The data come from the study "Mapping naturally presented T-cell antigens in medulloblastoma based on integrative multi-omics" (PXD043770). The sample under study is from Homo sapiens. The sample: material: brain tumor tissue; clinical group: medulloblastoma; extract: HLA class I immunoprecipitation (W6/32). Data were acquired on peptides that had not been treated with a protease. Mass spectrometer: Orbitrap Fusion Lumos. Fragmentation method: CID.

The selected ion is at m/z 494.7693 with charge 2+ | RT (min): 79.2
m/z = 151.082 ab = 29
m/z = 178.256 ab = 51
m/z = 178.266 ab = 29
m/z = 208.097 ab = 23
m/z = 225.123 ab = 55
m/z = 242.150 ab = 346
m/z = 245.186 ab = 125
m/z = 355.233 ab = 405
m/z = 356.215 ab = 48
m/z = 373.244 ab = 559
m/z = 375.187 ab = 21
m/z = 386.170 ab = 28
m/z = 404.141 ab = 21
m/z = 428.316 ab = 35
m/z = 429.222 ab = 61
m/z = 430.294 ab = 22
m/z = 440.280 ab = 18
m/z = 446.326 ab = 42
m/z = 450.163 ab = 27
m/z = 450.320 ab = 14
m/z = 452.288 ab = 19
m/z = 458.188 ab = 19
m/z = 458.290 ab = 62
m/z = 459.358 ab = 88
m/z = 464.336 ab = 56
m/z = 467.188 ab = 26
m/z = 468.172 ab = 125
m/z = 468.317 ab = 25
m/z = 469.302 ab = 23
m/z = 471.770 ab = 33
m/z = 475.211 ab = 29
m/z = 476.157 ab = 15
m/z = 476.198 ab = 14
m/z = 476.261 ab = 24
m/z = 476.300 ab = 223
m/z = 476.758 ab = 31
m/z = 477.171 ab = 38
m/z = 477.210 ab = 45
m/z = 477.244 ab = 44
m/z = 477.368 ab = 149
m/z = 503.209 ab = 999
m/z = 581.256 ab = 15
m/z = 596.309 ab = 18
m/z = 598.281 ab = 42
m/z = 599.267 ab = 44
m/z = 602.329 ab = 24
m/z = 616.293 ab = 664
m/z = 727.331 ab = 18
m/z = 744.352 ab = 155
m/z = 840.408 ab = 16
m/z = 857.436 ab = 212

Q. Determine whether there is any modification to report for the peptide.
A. The answer is no.

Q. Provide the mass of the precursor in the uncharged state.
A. By the relation M = (m/z − 1.00728) × 2, M is 987.524 Da.

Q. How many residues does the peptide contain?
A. A total of 9 residues.

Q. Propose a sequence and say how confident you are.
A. DSSNVLQLI 99%

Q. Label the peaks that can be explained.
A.
503.21,b5
616.29,b6
373.24,y3
355.23,y3-H2O
242.15,internal-LQ
857.44,b8
744.35,b7
245.19,y2
356.22,y3-NH3
599.27,b6-NH3
598.28,b6-H2O
475.21,a5
468.32,y4-H2O
469.30,y4-NH3
404.14,b4
727.33,b7-NH3
840.41,b8-NH3

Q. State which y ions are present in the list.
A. y2 and y3.

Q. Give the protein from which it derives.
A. Integrin beta-3 (ITGB3, P05106), residues 362 to 370.

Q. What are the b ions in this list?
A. b4, b5, b6, b7 and b8.

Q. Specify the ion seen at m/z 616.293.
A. The peak at m/z 616.293 is b6: the first 6 residues (DSSNVL), charge 1+.